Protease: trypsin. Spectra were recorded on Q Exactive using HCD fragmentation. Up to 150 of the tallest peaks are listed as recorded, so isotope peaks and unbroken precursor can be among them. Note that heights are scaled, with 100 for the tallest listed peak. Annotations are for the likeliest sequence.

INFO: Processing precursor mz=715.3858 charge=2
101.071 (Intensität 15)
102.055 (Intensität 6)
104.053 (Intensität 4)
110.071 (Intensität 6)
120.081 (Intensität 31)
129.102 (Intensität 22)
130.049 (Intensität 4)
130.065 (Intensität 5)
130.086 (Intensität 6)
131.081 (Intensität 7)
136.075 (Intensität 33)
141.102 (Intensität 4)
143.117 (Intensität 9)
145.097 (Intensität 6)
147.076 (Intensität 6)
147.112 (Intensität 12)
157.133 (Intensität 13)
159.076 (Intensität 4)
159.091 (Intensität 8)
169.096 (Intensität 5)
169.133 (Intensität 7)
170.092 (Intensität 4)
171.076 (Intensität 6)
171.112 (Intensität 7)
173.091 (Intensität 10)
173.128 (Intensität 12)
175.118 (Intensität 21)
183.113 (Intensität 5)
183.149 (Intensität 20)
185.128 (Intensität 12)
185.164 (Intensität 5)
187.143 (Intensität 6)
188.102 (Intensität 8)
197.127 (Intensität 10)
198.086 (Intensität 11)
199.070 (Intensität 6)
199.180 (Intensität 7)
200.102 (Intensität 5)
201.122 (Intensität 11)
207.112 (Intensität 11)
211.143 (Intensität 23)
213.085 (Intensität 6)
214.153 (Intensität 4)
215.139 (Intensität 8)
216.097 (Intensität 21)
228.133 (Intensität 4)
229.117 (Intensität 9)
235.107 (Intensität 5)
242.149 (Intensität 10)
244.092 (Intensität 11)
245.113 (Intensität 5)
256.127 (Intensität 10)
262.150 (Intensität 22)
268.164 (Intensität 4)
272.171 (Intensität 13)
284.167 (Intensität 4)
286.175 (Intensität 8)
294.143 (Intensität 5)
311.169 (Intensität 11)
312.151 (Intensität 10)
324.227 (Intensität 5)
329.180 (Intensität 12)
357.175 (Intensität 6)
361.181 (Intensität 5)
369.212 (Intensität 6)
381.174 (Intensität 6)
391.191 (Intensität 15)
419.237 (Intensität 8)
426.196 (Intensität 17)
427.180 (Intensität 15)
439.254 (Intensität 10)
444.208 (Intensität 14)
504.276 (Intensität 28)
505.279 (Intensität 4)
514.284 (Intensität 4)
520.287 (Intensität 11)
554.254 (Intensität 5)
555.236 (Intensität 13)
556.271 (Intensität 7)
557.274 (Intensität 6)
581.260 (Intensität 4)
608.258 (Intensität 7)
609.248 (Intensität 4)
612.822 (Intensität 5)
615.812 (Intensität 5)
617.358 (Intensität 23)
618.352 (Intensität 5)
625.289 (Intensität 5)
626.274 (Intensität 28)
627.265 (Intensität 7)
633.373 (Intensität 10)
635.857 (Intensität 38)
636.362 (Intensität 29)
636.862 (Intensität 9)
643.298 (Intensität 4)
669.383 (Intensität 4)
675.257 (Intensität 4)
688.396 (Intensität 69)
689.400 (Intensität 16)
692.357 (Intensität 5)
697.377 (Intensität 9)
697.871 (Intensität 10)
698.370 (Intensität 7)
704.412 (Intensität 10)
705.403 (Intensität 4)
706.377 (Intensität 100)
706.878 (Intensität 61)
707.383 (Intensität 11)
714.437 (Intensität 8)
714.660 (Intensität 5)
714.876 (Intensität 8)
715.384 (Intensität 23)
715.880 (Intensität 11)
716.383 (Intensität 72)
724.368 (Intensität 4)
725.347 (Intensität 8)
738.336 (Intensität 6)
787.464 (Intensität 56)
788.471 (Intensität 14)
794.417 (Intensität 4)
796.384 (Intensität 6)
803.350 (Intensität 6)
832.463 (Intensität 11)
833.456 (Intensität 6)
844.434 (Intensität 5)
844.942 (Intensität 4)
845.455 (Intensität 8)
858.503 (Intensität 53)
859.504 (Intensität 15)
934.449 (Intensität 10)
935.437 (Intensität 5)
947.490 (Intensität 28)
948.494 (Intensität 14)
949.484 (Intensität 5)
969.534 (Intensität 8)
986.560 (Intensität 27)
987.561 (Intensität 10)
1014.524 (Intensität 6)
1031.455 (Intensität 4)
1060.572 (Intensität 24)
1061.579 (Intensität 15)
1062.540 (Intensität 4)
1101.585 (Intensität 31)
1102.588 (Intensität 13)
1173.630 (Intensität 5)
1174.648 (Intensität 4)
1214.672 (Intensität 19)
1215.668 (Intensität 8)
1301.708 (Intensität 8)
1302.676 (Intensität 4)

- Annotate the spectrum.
  prec-H2O++ at 706.377 | y6 at 688.396 | prec-H2O++ isotope at 706.878 | y7 at 787.464 | y8 at 858.503 | y10 at 1101.585 | b6-NH3 at 626.274 | y4 at 504.276 | y9 at 986.560 | y5 at 617.358 | prec++ at 715.384 | y2 at 262.150 | y1 at 175.118 | b2 at 216.097 | y11 at 1214.672 | b4-H2O at 426.196 | y6 isotope at 689.400 | y3 at 391.191 | a1 at 101.071 | y8 isotope at 859.504 | b4-NH3 at 427.180 | y7 isotope at 788.471 | b4 at 444.208 | y10 isotope at 1102.588 | int AL-CO at 157.133 | b5-NH3 at 555.236 | int SL-CO at 173.128 | b3 at 329.180 | int AL at 185.128 | b3-H2O at 311.169 | b2-H2O at 198.086 | prec++ isotope at 715.880 | prec-H2O++ 2nd isotope at 707.383 | int SL at 201.122 | int DQ at 244.092 | b3-NH3 at 312.151 | y9 isotope at 987.561 | int AVA at 242.149 | int LD at 229.117 | int AV-CO at 143.117 | a2 at 188.102 | y12 at 1301.708 | b7-NH3 at 725.347 | y11 isotope at 1215.668 | y9-NH3 at 969.534 | int AV at 171.112 | E immonium at 102.055 | b2-NH3 at 199.070 | b8-NH3 at 796.384 | int LDQ at 357.175 | b5-H2O at 554.254 | int SL-H2O at 183.113 | int QA at 200.102 | b6-H2O at 625.289 | b6 at 643.298 | y4 isotope at 505.279

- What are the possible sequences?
  QSLDQAVALLESR
Certainty: 99%

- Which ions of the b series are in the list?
  b2, b3, b4 and b6.

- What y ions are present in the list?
  y1, y2, y3, y4, y5, y6, y7, y8, y9, y10, y11 and y12.

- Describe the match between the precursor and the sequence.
  The error is -0.1 ppm relative to the theoretical m/z of 715.3859.